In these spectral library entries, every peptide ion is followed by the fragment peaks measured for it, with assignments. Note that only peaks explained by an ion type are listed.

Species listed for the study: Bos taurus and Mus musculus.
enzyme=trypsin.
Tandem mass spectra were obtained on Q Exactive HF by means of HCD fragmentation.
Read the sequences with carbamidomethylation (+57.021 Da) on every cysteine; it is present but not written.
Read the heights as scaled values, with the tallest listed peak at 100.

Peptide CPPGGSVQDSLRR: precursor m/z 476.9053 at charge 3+
101.071/4.9 "imm(Q)"
112.087/3.8 "imm(R-17)"
133.043/24.4 "a1"
155.081/7.0 "internal PG"
158.092/4.2 "y1-17"
175.119/33.7 "y1"
212.103/6.4 "internal PGG"
230.095/12.4 "a2"
266.172/9.5 "y4^2"
299.134/3.7 "internal PGGS"
391.212/9.3 "y11^3"
423.561/4.4 "y12^3"
428.248/6.2 "y7-18^2"
509.275/7.6 "y9^2"
531.338/8.2 "y4"
537.786/31.0 "y10^2"
577.307/4.1 "y11-18^2"
577.799/9.4 "y11-17^2"
586.313/100.0 "y11^2"
634.836/4.0 "y12^2"
Posterior probability: 99%

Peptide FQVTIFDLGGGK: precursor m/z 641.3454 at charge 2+
120.081/100.0 "imm(F)"
129.102/14.0 "y1-18"
147.112/10.1 "y1"
259.107/11.9 "b2-17"
261.156/15.3 "y3"
276.134/44.9 "b2"
318.177/27.3 "y4"
431.261/21.1 "y5"
546.282/10.5 "y6"
693.351/21.0 "y7"
907.481/12.9 "y9"
1006.546/26.4 "y10"
Posterior probability: 99%